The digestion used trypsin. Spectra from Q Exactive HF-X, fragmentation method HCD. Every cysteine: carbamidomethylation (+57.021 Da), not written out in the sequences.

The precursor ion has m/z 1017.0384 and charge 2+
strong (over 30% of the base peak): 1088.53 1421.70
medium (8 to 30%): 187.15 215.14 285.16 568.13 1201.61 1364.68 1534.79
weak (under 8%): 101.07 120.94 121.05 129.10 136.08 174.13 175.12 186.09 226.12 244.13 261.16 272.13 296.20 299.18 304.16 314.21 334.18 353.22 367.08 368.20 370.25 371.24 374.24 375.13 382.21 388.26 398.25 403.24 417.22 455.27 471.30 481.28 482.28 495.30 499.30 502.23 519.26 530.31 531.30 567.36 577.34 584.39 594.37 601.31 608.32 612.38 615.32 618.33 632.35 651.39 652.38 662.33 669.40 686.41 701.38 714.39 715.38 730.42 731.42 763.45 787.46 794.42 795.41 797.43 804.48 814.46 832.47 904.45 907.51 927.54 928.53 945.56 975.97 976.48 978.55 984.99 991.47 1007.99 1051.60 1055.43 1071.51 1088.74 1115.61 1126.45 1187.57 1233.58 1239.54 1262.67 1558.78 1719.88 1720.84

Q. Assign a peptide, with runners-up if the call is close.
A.
1. TIVGQLGYIPSNQMQVER, 99%

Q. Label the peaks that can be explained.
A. [(101.07, "Q immonium"), (136.08, "Y immonium"), (175.12, "y1"), (186.09, "int(GQ)"), (187.15, "a2"), (215.14, "b2"), (285.16, "int(VGQ)"), (296.20, "b3-H2O"), (299.18, "int(GQL)"), (304.16, "y2"), (314.21, "b3"), (334.18, "int(LGY)"), (353.22, "b4-H2O"), (371.24, "b4"), (398.25, "int(IVGQ)"), (403.24, "y3"), (471.30, "a5"), (481.28, "b5-H2O"), (499.30, "b5"), (531.30, "y4"), (584.39, "a6"), (594.37, "b6-H2O"), (601.31, "y10++"), (612.38, "b6"), (651.39, "b7-H2O"), (652.38, "b7-NH3"), (662.33, "y5"), (669.40, "b7"), (804.48, "a8"), (814.46, "b8-H2O"), (832.47, "b8"), (904.45, "y7"), (927.54, "b9-H2O"), (928.53, "b9-NH3"), (945.56, "b9"), (991.47, "y8"), (1071.51, "y9-NH3"), (1088.53, "y9"), (1201.61, "y10"), (1364.68, "y11"), (1421.70, "y12"), (1534.79, "y13"), (1719.88, "y15")]
Looks chimeric with: EAEDYYFHALSVSM[Oxidation]LNK, 2+, precursor 1016.98. Ions: y2 261.16, y3 374.24, y7 794.42, y8 907.51, y9 978.55, b8 1055.43, y10 1115.61, b10 1239.54, y11 1262.67